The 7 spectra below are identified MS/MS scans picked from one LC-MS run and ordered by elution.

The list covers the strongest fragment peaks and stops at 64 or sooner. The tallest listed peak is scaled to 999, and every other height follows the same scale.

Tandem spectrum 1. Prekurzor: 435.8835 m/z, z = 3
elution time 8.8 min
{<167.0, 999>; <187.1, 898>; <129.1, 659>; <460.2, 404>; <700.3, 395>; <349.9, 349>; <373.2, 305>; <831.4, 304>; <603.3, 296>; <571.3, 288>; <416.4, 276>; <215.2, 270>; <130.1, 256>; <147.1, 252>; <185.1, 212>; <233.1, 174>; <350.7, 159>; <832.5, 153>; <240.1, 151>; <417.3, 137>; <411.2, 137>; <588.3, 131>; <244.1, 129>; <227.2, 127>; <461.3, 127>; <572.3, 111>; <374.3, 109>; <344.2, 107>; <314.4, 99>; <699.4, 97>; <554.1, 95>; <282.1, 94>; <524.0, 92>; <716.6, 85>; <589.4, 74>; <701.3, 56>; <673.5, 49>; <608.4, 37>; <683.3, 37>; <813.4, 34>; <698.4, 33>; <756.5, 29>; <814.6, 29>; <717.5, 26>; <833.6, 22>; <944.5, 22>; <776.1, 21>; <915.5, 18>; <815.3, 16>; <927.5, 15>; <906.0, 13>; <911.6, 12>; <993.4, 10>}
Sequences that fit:
* EMTLDQKSPEK, very strong, 99%
Peak annotations:
129.1	y1-H2O
147.1	y1
187.1	y3^2+
233.1	a2
344.2	b3-H2O
373.2	y3
374.3	y3 M+1
416.4	y7^2+
460.2	y4
461.3	y4 M+1
571.3	y5-NH3 or b10-H2O^2+
588.3	y5
698.4	y6-H2O
699.4	y6-NH3
700.3	b6-H2O
813.4	y7-H2O
831.4	y7
832.5	y7 M+1
944.5	y8

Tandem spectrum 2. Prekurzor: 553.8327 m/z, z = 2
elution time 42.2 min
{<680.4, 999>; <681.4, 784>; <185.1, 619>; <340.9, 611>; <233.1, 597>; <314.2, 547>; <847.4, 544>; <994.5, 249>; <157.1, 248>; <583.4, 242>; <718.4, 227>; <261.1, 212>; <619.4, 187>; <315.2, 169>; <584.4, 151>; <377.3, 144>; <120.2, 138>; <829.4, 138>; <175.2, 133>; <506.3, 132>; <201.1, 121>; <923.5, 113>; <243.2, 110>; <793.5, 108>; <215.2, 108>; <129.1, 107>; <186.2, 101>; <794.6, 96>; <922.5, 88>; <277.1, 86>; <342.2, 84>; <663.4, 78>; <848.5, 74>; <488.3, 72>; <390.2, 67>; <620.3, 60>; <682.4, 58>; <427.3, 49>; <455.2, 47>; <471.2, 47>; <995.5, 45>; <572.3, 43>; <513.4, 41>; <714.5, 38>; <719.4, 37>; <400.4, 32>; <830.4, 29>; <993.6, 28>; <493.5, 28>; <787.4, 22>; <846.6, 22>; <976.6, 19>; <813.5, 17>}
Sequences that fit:
* LAELPPTPLR, very strong, 99%
Peak annotations:
157.1	a2 or y1-H2O
175.2	y1
185.1	b2
314.2	b3
340.9	y6^2+
427.3	b4
488.3	y9-H2O^2+
506.3	b5-H2O
583.4	y5
663.4	y6-NH3
680.4	y6
793.5	y7
922.5	y8
976.6	y9-NH3
993.6	y9

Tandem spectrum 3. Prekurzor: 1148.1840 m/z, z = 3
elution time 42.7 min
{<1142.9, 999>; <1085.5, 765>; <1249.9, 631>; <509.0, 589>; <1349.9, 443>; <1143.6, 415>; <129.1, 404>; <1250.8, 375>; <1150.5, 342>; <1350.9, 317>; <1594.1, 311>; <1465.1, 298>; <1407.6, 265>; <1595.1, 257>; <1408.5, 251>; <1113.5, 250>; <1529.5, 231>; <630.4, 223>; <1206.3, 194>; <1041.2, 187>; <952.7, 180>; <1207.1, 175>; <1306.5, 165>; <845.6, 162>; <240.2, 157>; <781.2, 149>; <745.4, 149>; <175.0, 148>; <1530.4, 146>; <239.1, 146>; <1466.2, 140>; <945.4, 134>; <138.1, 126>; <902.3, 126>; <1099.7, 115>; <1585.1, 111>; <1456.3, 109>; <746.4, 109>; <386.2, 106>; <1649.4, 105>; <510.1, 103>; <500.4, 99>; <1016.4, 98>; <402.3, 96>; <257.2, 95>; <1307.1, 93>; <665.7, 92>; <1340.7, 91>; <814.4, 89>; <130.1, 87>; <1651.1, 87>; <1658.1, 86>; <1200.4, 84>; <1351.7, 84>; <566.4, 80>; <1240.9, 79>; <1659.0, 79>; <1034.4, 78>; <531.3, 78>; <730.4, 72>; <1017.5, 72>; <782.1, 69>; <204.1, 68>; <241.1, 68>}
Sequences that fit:
* KQEEDDSLSDAGTYTIETEAQDQEVEEARR, very strong, 99%
Peak annotations:
129.1	b2^2+
175.0	y1
239.1	b2-H2O
240.2	b2-NH3
257.2	b2
386.2	b3
402.3	y3
509.0	y8^2+
531.3	y4
566.4	y9^2+
630.4	b5 or y10^2+
730.4	y12^2+
745.4	b6
814.4	b7-H2O
845.6	y14^2+
902.3	y15^2+
945.4	b8
952.7	y16^2+
1016.4	y8
1017.5	y8 M+1
1034.4	y17^2+
1113.5	y9-H2O or y19^2+
1200.4	b11-H2O
1206.3	y21^2+
1249.9	y22^2+
1306.5	y23^2+
1340.7	y24-H2O^2+
1349.9	y24^2+
1407.6	y25^2+
1465.1	y26^2+
1529.5	y27^2+
1594.1	y28^2+
1658.1	y29^2+

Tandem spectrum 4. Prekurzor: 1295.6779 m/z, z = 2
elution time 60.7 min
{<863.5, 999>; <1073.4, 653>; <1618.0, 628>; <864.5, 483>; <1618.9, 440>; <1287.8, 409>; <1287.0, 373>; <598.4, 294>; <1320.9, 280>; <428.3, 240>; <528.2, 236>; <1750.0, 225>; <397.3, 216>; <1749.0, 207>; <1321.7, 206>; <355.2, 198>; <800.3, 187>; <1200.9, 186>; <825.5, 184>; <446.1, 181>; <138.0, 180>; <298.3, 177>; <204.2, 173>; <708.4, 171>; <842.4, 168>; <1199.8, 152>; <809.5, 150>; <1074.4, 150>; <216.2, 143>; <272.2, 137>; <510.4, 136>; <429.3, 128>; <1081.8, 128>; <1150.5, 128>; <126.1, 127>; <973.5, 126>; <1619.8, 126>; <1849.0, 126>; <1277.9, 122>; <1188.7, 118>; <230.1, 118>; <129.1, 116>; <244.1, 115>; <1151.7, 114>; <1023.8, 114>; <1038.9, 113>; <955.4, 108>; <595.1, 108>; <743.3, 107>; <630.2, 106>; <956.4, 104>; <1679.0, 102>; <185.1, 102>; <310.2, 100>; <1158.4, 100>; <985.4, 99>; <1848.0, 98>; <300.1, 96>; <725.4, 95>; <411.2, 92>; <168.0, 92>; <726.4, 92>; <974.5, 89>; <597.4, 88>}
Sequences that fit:
* QSTEPSIVMPSIGLSAEPPAPKEPK, strong, 90%
Peak annotations:
129.1	y1-H2O
216.2	b2
244.1	y2
300.1	b3-NH3
355.2	y3-H2O
428.3	b4-H2O
446.1	b4
598.4	y5
630.2	b6
725.4	b7-H2O
743.3	b7
809.5	y16^2+
825.5	b8-NH3
842.4	b8
863.5	y8
864.5	y8 M+1
955.4	b9-H2O
973.5	b9
974.5	b9 M+1
1073.4	y21^2+
1150.5	y11
1151.7	y11 M+1
1287.0	precursor-H2O^2+
1320.9	y13
1321.7	y13 M+1
1618.0	y16
1618.9	y16 M+1
1749.0	y17
1750.0	y17 M+1
1848.0	y18
1849.0	y18 M+1

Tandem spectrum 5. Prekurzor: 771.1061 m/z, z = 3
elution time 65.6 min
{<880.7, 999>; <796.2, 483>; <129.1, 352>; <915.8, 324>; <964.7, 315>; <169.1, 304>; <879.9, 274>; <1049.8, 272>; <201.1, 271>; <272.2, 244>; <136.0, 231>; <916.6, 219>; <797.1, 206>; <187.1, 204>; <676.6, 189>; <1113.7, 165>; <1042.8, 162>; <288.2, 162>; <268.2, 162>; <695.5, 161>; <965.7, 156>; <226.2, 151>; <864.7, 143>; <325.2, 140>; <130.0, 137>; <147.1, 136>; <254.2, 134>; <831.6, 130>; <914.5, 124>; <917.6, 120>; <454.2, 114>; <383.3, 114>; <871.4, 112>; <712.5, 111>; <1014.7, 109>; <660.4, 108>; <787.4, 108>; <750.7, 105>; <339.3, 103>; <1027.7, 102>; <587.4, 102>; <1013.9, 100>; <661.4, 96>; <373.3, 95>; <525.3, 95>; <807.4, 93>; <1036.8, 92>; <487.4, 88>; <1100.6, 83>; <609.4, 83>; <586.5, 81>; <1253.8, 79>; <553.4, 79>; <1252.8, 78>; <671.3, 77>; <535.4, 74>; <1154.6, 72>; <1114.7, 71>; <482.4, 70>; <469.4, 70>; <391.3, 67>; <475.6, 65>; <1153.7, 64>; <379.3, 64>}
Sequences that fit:
* DLGPVAPAPIKVQDHIASELLK, very strong, 99%
Peak annotations:
129.1	y1-H2O
147.1	y1
187.1	y3^2+
201.1	a2
268.2	b3-H2O
373.3	y3
383.3	b4
482.4	b5
535.4	b6-H2O
553.4	b6
660.4	y6
796.2	y14^2+
831.6	y15^2+
879.9	y16^2+
915.8	y17^2+
964.7	y18^2+
1013.9	y19^2+
1153.7	y10
1252.8	y11

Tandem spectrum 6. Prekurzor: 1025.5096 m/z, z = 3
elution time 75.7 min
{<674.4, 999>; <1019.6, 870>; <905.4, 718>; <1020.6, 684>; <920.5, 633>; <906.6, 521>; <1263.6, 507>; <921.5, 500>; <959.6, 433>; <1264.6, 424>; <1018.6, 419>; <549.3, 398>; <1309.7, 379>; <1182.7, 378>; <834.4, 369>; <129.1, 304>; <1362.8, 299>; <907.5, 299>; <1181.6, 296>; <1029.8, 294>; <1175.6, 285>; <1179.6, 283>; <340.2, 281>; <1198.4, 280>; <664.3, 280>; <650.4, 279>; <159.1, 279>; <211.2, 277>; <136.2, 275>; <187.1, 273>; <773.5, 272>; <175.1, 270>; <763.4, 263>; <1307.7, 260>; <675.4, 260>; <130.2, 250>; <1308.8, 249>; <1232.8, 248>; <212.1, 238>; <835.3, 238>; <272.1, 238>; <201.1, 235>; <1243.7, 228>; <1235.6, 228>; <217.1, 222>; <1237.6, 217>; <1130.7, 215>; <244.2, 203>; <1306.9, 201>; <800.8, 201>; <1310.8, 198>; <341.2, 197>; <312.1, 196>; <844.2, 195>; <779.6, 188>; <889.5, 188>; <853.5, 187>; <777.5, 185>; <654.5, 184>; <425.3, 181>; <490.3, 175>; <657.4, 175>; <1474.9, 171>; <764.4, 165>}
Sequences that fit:
* LSRGEYVDVPFPNQYQYIAAVDYNPR, very strong, 99%
Peak annotations:
136.2	imm Y
175.1	y1
201.1	b2
272.1	y2 or b5^2+
340.2	b3-NH3
549.3	y4
664.3	y5
763.4	y6
764.4	y6 M+1
777.5	a7
800.8	y13^2+
834.4	y7
835.3	y7 M+1
905.4	y8
920.5	b8
1018.6	y9
1019.6	b9
1020.6	b9 M+1
1181.6	y10
1263.6	b11 or b22^2+
1309.7	y11
1310.8	y11 M+1
1474.9	b13

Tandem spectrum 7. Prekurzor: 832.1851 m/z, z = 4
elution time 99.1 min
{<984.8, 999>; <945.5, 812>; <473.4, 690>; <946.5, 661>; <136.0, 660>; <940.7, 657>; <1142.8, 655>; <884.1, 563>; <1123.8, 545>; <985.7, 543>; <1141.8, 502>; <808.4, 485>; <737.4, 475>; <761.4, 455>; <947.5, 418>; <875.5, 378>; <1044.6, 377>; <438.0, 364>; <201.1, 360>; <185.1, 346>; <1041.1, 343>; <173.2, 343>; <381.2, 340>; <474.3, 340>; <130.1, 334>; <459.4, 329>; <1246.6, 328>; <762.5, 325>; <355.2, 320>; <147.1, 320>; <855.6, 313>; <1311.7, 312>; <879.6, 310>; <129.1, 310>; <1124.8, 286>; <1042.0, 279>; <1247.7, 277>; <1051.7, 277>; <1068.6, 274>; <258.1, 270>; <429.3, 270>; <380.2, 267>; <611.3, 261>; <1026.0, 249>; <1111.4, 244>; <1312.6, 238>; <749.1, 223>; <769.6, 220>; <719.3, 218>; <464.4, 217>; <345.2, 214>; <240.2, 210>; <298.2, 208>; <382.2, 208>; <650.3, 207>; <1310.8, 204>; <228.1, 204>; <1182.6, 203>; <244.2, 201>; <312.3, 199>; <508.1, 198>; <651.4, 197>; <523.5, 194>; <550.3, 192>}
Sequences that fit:
* DDRVFQLAVSDLSLNDDILQSEKITYSIK, strong, 90%
Peak annotations:
129.1	y1-H2O
136.0	imm Y
147.1	y1
381.2	b6^2+
438.0	b7^2+
473.4	b8^2+
611.3	y5
761.4	b6
769.6	y13^2+
884.1	y15^2+
940.7	y16^2+
945.5	b8
1044.6	b9
1051.7	y9-NH3
1068.6	y9
1141.8	y20^2+
1246.6	b11
1247.7	b11 M+1

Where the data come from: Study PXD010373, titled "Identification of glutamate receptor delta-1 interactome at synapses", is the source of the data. organism=Mus musculus. Experimental condition: strain: Swiss; material: brain synaptic membrane fraction; time: postnatal day 15; extract: immunoprecipitation, on-bead tryptic digest. Proteins were digested with trypsin. The peptide ions were fragmented by HCD; the mass spectrometer was Orbitrap Fusion Lumos. Fragment masses are of low resolution, good to about 0.5 m/z.